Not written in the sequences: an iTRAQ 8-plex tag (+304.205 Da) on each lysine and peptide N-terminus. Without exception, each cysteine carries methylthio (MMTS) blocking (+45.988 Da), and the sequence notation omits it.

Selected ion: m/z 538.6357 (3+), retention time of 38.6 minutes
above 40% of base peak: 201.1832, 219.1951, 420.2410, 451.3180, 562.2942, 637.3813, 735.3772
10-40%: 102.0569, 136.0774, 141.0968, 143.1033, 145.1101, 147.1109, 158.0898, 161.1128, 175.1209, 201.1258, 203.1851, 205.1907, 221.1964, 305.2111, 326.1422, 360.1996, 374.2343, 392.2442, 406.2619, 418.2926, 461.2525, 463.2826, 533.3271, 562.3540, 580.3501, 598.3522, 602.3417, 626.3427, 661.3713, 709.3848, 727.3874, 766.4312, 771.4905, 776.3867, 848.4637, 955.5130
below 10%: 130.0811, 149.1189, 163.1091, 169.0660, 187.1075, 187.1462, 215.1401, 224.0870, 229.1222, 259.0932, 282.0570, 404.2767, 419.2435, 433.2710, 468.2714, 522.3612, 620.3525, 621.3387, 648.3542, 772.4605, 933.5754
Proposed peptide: DISDIEGEK [secure]
Formula: C55[13C]14H116N16[15N]2O25
Precursor mass error: +5.2 ppm
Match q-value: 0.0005
Matched peaks:
- intact tag, 305.2111
- a1, 392.2442
- b1, 420.2410
- y1, 451.3180
- b2, 533.3271
- y2-18, 562.3540
- y2, 580.3501
- b3-18, 602.3417
- b3, 620.3525
- y3, 637.3813
- b4, 735.3772
- y4, 766.4312
- b5, 848.4637

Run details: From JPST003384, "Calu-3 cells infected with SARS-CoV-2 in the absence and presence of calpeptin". Sample: Homo sapiens. Conditions of this sample: strain: Calu-3; material: cells. Digestion enzyme: trypsin. The mass spectrometer was TripleTOF 5600.